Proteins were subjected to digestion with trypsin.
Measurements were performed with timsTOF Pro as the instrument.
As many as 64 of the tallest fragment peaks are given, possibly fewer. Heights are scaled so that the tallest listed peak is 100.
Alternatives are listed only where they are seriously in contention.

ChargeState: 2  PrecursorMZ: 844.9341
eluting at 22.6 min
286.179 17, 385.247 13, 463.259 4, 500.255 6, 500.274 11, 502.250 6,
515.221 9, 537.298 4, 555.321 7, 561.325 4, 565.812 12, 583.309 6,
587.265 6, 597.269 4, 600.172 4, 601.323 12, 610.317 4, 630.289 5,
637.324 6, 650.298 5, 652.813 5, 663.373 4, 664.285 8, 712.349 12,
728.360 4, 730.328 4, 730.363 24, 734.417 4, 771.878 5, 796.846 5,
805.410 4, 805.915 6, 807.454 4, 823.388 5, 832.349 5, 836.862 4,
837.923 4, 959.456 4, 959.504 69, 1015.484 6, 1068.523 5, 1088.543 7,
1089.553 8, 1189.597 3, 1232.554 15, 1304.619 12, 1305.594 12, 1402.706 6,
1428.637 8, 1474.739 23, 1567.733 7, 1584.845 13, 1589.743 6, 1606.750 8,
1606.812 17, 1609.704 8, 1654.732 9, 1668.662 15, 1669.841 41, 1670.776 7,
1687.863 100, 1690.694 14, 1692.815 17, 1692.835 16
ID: TIAVDTEPEATVESVK
Certainty: probable, 90%
Mods: none
Error: +1.2 ppm
Matched intensity: 32%
Bonds covered: 7 of 15
Fragment assignments: y9 = 959.50, b7 = 730.36, y14 = 1474.74, b3 = 286.18, b4 = 385.25, y12 = 1304.62, b7-H2O = 712.35, b6 = 601.32, b5 = 500.27, y10 isotope = 1089.55, y10 = 1088.54, b6-H2O = 583.31, y12++ = 652.81, y5 = 561.33, y11 = 1189.60